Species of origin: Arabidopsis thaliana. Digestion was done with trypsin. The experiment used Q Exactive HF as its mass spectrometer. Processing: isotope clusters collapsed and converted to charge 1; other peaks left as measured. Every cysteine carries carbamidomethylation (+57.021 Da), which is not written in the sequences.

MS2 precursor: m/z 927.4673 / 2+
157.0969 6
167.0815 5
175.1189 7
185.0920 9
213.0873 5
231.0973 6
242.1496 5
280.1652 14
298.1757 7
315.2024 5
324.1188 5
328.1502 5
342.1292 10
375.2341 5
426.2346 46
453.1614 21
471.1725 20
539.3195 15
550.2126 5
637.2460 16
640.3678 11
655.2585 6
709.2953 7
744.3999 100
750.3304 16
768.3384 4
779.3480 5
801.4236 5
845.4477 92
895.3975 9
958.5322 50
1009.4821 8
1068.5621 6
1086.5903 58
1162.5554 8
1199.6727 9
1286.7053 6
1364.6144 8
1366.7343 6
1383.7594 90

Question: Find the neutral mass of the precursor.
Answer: By the relation M = (m/z − 1.00728) × 2, M is 1852.920 Da.

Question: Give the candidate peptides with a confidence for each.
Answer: (pyro)-QETEPSLQITPSGQSLR (prob. 99%)

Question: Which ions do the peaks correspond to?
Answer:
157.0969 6 internal PS-CO
167.0815 5 internal PS-H2O
175.1189 7 y1
185.0920 9 internal PS
213.0873 5 a2
231.0973 6 internal ET
242.1496 5 internal LQ
280.1652 14 internal PSL-H2O
298.1757 7 internal PSL
315.2024 5 ?
324.1188 5 b3-H2O
328.1502 5 internal TEP
342.1292 10 b3
375.2341 5 y3
426.2346 46 internal PSLQ
453.1614 21 b4-H2O
471.1725 20 b4
539.3195 15 internal PSLQI
550.2126 5 b5-H2O
637.2460 16 b6-H2O
640.3678 11 internal PSLQIT
655.2585 6 b6
709.2953 7 ?
744.3999 100 y7
750.3304 16 b7-H2O
768.3384 4 b7
779.3480 5 ?
801.4236 5 ?
845.4477 92 y8
895.3975 9 ?
958.5322 50 y9
1009.4821 8 b9
1068.5621 6 ?
1086.5903 58 y10
1162.5554 8 ?
1199.6727 9 y11
1286.7053 6 y12
1364.6144 8 ?
1366.7343 6 y13-NH3
1383.7594 90 y13

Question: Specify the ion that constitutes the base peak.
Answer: Identity of m/z 744.3999: y7 - the last 7 residues (PSGQSLR), charge 1+.